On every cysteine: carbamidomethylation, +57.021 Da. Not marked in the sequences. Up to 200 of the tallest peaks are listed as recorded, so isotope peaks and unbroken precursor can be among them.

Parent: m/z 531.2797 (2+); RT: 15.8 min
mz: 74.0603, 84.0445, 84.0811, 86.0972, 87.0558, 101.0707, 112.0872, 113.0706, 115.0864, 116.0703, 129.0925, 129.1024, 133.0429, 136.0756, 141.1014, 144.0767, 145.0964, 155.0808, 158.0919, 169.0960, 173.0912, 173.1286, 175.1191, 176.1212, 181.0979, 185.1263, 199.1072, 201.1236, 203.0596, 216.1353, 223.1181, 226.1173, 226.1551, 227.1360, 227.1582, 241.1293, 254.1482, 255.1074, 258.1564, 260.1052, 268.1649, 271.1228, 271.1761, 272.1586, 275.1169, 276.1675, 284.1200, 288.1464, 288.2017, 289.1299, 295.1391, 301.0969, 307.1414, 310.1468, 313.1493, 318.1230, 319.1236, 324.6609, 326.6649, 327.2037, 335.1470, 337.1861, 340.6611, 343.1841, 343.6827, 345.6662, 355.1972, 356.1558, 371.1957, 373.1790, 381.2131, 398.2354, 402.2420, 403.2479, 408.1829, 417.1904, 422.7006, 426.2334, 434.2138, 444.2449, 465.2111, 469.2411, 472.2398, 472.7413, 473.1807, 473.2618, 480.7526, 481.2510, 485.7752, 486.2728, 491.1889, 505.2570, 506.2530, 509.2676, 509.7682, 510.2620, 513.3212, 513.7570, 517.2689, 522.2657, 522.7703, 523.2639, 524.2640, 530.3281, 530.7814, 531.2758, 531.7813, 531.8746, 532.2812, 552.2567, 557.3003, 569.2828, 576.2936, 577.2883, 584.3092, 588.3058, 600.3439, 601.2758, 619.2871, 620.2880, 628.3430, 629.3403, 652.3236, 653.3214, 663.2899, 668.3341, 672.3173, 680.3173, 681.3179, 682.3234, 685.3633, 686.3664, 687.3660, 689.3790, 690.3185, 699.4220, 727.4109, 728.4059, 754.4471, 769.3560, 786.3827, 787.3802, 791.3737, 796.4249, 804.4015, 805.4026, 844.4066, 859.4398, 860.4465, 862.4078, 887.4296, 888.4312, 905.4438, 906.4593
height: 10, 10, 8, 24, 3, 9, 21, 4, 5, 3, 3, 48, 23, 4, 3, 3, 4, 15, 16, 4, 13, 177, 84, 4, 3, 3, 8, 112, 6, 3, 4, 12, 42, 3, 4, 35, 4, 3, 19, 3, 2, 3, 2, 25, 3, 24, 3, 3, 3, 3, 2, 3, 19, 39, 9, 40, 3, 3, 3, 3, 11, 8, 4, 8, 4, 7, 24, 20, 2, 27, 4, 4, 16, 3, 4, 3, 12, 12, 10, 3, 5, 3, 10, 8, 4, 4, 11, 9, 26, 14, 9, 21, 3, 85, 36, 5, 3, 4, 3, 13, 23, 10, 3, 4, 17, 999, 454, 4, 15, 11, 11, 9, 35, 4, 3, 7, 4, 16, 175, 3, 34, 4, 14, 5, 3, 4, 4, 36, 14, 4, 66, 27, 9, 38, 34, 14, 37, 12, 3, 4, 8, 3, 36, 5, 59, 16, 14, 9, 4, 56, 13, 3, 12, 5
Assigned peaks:
ion	m/z
y1	175.1191
y2	335.1470
y3	434.2138
y4	505.2570
y5	576.2936
y6	689.3790
y7	804.4015
y8++	480.7526
b2	258.1564
b3	373.1790
b5	557.3003
b6	628.3430
b7	727.4109
b8	887.4296
y1-NH3	158.0919
y2-NH3	318.1230
y3-NH3	417.1904
y7-H2O	786.3827
y8-NH3++	472.2398
b2-NH3	241.1293
b3-NH3	356.1558
b4-NH3	469.2411
b7-H2O++	355.1972
a1	74.0603
a6	600.3439
a8	859.4398
prec-H2O++	522.2657
prec-NH3++	522.7703
prec++	531.2758
immonium L/I	86.0972
immonium R-NH3	112.0872
immonium C(cam)	133.0429
y1 isotope	176.1212
y2-NH3 isotope	319.1236
y8-NH3++ isotope	472.7413
y8++ isotope	481.2510
prec++ isotope	531.7813
prec++ 2nd isotope	532.2812
b6 isotope	629.3403
y7-H2O isotope	787.3802
y7 isotope	805.4026
a8 isotope	860.4465
b8 isotope	888.4312
Top hit: TRDLAAVCR (confidence 99%)
Precursor mass error: +0.1 ppm
Share of listed intensity explained: 58%
Cleavages seen: 8 of 8
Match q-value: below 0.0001
Species: Frankia alni
Observed mass: 1060.545 Da
Stretches of unproven order: none

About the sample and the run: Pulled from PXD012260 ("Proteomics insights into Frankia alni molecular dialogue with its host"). Organism of origin: Frankia alni ACN14a. The sample: strain: ACN14a. Digestion protease: trypsin. Instrument used: Q Exactive.